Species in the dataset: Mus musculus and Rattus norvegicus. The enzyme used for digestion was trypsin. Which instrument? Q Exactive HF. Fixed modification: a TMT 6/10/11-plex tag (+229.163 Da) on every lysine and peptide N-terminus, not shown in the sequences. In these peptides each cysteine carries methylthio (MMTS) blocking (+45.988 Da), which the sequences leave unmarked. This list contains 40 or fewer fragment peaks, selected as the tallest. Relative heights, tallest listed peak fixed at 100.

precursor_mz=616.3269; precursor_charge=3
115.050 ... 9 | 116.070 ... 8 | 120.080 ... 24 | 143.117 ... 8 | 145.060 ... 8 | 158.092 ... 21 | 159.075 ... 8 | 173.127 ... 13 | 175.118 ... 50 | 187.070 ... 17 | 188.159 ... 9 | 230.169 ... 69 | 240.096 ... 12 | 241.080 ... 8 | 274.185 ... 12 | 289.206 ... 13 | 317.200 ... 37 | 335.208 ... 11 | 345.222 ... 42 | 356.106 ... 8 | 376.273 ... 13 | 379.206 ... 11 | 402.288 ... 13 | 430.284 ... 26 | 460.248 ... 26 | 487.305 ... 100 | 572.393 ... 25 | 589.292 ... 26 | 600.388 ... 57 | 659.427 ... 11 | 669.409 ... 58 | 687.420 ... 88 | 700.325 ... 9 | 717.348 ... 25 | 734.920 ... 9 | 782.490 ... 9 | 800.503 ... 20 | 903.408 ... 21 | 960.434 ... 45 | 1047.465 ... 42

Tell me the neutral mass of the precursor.
It is 1845.959 Da, since (m/z − 1.00728) × 3 gives that value.

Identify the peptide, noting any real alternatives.
1. SLGLSLSGGEQEDAVR	0.99

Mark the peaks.
115.050 (internal-GG), 145.060 (internal-SG), 158.092 (y_1-NH3), 159.075 (internal-GE-CO), 175.118 (y_1), 187.070 (internal-GE), 230.169 (tag ion), 274.185 (y_2), 289.206 (a_1), 317.200 (b_1), 345.222 (y_3), 402.288 (a_2), 430.284 (b_2), 460.248 (y_4), 487.305 (b_3), 572.393 (a_4), 589.292 (y_5), 600.388 (b_4), 659.427 (a_5), 669.409 (b_5-H2O), 687.420 (b_5), 700.325 (y_6-NH3), 717.348 (y_6), 782.490 (b_6-H2O), 800.503 (b_6), 903.408 (y_8), 960.434 (y_9), 1047.465 (y_10)

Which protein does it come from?
N-acetyl-D-glucosamine kinase (Nagk, Q9QZ08, Mus musculus), residues 70 to 85 (shared; other genes: 2).

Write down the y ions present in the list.
y1, y2, y3, y4, y5, y6, y8, y9 and y10.

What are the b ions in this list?
b1, b2, b3, b4, b5 and b6.

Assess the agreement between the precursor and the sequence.
That is an error of -2.5 ppm, since the calculated m/z is 616.3284.